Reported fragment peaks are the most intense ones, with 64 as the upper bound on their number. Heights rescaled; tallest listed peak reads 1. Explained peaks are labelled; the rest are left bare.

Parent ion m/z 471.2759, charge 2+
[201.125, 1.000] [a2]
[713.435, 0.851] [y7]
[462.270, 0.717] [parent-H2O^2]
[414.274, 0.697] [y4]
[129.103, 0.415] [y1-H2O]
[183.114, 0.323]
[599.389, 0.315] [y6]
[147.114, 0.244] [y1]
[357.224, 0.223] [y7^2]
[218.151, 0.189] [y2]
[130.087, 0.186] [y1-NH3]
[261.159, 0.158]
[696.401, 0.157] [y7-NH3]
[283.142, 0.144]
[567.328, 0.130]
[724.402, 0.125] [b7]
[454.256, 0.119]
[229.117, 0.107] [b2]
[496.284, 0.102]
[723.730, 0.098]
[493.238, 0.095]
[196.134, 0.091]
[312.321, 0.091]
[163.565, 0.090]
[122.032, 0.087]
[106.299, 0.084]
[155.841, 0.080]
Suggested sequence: EVNGKPVAK
Conf.: 0.99
Calculated mass: 940.5342 Da | Precursor mass error: +3.3 ppm | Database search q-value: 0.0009 | Residues whose order the peaks leave open: E1-V2, G4-K5, P6-V7

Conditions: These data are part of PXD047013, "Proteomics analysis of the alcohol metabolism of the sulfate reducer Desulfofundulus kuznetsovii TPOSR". The origin of the sample is Desulfofundulus sp. TPOSR. Digestion protease: trypsin. MS instrument: Orbitrap Exploris 480 | fragmentation: HCD.